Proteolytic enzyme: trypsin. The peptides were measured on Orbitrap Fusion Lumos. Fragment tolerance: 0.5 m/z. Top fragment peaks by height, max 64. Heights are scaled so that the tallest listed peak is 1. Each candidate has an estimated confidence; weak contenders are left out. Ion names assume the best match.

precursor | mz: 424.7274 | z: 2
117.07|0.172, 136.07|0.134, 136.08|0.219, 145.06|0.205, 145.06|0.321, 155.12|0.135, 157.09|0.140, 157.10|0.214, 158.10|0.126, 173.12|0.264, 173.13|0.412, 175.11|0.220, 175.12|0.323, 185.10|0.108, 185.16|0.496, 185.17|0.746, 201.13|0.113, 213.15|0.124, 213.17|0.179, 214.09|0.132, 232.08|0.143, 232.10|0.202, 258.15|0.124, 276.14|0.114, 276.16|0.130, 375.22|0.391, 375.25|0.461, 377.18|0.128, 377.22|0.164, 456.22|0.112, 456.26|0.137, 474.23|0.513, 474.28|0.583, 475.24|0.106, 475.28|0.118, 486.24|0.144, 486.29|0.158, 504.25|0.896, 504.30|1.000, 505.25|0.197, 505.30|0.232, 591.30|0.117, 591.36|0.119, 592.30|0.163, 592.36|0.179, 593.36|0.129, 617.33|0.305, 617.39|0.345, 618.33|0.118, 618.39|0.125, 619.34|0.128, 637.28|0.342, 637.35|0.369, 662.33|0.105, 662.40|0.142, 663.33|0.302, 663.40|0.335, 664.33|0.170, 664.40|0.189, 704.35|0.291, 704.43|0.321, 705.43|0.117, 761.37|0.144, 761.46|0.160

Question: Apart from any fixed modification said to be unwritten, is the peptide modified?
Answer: Negative.

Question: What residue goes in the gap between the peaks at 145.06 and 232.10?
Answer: The observed gap, 87.04, agrees with the residue mass of serine (S), 87.03.

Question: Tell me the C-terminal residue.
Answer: Arginine [R].

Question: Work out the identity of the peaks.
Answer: a2 (117.07) | b2 (145.06) | y1-18 (157.10) | y1 (175.12) | b3 (232.10) | y3 (375.25) | b5-18 (456.26) | b5 (474.28) | b5 M+1 (475.24) | y4-18 (486.29) | y4 (504.30) | y4 M+1 (505.25) | y5 (617.39) | y5 M+1 (618.33) | y6 (704.43) | y6 M+1 (705.43) | y7 (761.46)

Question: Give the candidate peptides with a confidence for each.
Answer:
* SGSLESIR, probability 0.99

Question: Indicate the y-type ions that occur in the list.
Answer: y1, y3, y4, y5, y6 and y7.

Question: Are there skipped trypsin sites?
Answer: Zero.

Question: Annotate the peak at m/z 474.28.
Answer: Assignment for m/z 474.28: b5, i.e. the first 5 residues (SGSLE), charge 1+.